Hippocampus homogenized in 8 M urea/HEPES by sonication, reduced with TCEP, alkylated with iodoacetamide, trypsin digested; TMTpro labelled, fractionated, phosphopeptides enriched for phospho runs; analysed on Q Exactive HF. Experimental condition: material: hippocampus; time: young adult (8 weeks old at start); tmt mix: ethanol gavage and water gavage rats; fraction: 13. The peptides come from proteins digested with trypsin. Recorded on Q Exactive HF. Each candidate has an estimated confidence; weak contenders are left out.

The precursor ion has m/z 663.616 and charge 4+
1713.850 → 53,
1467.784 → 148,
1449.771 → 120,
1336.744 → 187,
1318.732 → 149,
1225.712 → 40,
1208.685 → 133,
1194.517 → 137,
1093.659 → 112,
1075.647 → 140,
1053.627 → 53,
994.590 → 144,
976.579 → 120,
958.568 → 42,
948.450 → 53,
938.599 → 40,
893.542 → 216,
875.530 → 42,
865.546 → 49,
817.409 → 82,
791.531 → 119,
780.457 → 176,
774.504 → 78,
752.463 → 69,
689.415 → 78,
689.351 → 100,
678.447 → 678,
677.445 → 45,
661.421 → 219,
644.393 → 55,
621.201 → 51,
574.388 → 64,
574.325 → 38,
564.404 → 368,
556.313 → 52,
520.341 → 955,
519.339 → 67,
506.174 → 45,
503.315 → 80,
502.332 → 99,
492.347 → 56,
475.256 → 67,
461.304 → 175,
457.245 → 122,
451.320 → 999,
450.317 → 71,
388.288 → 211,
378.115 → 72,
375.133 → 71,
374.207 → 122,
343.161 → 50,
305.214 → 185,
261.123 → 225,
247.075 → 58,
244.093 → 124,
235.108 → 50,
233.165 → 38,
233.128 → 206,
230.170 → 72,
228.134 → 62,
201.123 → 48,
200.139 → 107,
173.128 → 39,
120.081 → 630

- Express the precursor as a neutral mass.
  In daltons, 2650.435, from (m/z − 1.00728) × 4.

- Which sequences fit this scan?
  SK[+304.2071]PYLTVDQMMDFINLK[+304.2071] - 0.99

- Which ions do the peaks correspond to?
  120.081 (imm(F)) | 173.128 (internal TV-CO) | 200.139 (internal IN-CO) | 201.123 (internal TV) | 228.134 (internal IN) | 233.128 (internal PY-CO) | 244.093 (internal DQ) | 247.075 (internal MD) | 261.123 (internal PY) | 305.214 (whole tag) | 343.161 (internal VDQ) | 374.207 (internal PYL) | 375.133 (internal DQM) | 378.115 (internal MMD) | 451.320 (y1) | 475.256 (internal PYLT) | 492.347 (a2) | 502.332 (b2-H2O) | 503.315 (b2-NH3) | 506.174 (internal DQMM) | 520.341 (b2) | 564.404 (y2) | 574.325 (internal PYLTV) | 661.421 (y3-NH3) | 678.447 (y3) | 689.351 (internal PYLTVD) | 752.463 (a4) | 774.504 (y4-NH3) | 780.457 (b4) | 791.531 (y4) | 865.546 (a5) | 875.530 (b5-H2O) | 893.542 (b5) | 938.599 (y5) | 976.579 (b6-H2O) | 994.590 (b6) | 1053.627 (y6) | 1075.647 (b7-H2O) | 1093.659 (b7) | 1208.685 (b8) | 1318.732 (b9-H2O) | 1336.744 (b9) | 1449.771 (b10-H2O) | 1467.784 (b10) | 1713.850 (b12)